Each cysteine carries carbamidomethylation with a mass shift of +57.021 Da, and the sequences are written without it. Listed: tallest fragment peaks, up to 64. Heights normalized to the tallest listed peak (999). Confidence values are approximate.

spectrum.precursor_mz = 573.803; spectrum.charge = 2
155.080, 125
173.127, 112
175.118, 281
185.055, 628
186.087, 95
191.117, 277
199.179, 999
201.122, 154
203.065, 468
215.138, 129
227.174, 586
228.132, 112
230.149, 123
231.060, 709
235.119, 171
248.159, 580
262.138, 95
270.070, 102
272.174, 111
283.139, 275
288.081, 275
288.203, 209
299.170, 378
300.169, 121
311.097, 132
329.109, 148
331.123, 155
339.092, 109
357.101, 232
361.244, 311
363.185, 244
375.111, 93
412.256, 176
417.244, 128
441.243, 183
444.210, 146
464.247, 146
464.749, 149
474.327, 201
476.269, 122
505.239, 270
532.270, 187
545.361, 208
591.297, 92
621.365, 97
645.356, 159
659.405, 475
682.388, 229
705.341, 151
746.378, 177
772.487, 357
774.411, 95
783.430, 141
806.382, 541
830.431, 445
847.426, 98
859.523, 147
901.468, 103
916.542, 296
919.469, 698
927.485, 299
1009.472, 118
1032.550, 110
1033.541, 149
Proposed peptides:
1. DDGSLNALITK: 0.99
Modified residues: none
Elemental formula: C48H83N13O19
Monoisotopic mass: 1145.5928 Da
Residues whose order the peaks leave open: T10-K11
Ion assignments:
231.06  b2
248.16  y2
659.41  y6
203.07  a2
299.17  internal LNA
772.49  y7
361.24  y3
916.54  y9
288.08  b3
357.10  b4-H2O
545.36  y5
474.33  y4
412.26  internal LNAL
859.52  y8
230.15  y2-H2O
270.07  b3-H2O
375.11  b4

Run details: The proteins underwent trypsin digestion. Note that the instrument was Q Exactive.